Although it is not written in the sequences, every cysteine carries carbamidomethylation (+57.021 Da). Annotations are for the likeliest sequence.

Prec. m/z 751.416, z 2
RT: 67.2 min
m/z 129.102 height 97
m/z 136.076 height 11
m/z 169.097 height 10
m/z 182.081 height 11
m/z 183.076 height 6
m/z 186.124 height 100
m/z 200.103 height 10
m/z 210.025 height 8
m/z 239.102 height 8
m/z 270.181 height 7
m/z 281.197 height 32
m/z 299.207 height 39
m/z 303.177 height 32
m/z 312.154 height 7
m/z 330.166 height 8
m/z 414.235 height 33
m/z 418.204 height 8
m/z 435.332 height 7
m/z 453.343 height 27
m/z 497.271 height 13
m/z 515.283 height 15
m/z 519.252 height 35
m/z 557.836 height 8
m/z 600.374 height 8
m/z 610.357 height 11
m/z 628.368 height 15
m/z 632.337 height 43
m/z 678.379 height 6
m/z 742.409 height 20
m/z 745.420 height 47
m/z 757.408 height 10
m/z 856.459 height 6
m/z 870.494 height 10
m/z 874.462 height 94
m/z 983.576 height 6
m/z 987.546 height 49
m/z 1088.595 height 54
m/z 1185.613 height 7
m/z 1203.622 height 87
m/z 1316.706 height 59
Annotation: 303.177: y2, 418.204: y3, 519.252: y4, 632.337: y5, 745.420: y6, 874.462: y7, 987.546: y8, 1088.595: y9, 1203.622: y10, 1316.706: y11, 186.124: b2, 299.207: b3, 414.235: b4, 515.283: b5, 628.368: b6, 757.408: b7, 870.494: b8, 983.576: b9, 678.379: b12²⁺, 856.459: y7-H2O, 1185.613: y10-H2O, 169.097: b2-NH3, 281.197: b3-H2O, 497.271: b5-H2O, 610.357: b6-H2O, 600.374: a6, 742.409: precursor-H2O²⁺, 312.154: internal-IDT-H2O, 330.166: internal-IDT
Peptide candidates:
- GKIDTIEIITDRQ | 99%
Formula: C64H112N18O23 | Monoisotopic mass: 1500.8148 Da | Cleavages seen: 11 of 12 | Species: Homo sapiens

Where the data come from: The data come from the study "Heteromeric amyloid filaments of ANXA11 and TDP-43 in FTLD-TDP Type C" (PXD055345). The biological material was derived from Homo sapiens. Sample conditions: material: prefrontal cortex, sarkosyl-insoluble filament extract; clinical group: FTLD-TDP type C; extract: sarkosyl-insoluble, chymotrypsin digest; fraction: 3. Protease for the digest: chymotrypsin. Run on Q Exactive Plus, fragmented with HCD.